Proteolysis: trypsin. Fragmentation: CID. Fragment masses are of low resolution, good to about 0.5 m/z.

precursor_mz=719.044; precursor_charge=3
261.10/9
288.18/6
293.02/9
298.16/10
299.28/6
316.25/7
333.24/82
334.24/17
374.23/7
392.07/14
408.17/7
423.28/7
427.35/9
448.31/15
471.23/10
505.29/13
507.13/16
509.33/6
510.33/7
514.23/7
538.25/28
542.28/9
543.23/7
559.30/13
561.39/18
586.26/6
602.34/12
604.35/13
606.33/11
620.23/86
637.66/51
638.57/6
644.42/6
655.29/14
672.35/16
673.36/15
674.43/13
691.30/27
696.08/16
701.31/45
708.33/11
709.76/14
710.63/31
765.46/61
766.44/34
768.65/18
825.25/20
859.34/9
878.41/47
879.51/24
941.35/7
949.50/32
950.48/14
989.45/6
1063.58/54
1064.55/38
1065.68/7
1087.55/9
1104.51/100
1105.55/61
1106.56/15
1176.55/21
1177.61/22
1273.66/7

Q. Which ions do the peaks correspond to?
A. 333.24 = y2, 448.31 = y3, 561.39 = y4, 708.33 = y5, 765.46 = y6, 878.41 = y7, 949.50 = y8, 1063.58 = y9, 1176.55 = y10, 1273.66 = y11, 637.66 = y11++, 768.65 = y13++, 825.25 = y14++, 408.17 = b3, 507.13 = b4, 620.23 = b5, 696.08 = b12++, 316.25 = y2-NH3, 261.10 = b2-H2O, 602.34 = b5-H2O, 701.31 = b6-H2O, 691.30 = y5-NH3 or a6, 766.44 = y6 isotope, 879.51 = y7 isotope, 950.48 = y8 isotope, 1064.55 = y9 isotope

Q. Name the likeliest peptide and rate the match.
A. DYEVLVYPINALGFLDWK
Probability correct: 0.99